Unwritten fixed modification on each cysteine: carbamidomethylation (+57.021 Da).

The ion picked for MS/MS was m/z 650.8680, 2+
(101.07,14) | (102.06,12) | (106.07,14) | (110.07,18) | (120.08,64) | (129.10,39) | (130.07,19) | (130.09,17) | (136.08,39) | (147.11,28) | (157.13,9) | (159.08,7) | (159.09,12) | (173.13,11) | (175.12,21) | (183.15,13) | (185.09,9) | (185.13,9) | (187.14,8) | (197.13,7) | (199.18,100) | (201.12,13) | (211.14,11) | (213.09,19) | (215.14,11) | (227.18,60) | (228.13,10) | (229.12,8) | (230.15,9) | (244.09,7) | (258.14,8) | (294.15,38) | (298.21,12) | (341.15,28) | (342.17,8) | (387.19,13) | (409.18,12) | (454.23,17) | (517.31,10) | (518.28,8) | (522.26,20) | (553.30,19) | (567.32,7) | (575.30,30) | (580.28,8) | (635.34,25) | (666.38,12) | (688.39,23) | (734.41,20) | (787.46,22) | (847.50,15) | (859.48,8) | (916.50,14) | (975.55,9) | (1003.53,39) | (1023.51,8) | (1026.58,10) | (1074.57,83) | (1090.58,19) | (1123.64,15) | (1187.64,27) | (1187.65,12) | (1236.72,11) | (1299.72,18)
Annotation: {"y1 +K": 147.11, "y4 +LEE": 518.28, "y5 +G": 575.30, "y6 +I": 688.39, "y7 +V": 787.46, "y8 +E": 916.50, "y9 +S": 1003.53, "y10 +A": 1074.57, "y11 +L": 1187.65, "b2 +LL": 227.18, "b3 +A": 298.21, "y1-H2O": 129.10, "y1-NH3": 130.09, "y2-H2O": 258.14, "y3-H2O": 387.19, "a2": 199.18, "E immonium": 102.06}
Possible peptides: {"LLASEVIGLEEK": "90%"}
Modifications: none; Calculated monoisotopic mass: 1299.7286 Da; Share of listed intensity explained: 42%; Cleavages seen: 9 of 11; Neutral mass: 1299.721 Da

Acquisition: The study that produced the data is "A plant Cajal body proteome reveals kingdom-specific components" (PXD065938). Sampled organism(s): Nicotiana benthamiana. Experimental condition: material: leaf; extract: streptavidin-enriched biotinylated proteins; treatment: biotin labelling; method: Q Exactive HF, top7; pooled peak list. Cleaved with trypsin. Processing: isotope clusters collapsed and converted to charge 1; other peaks left as measured.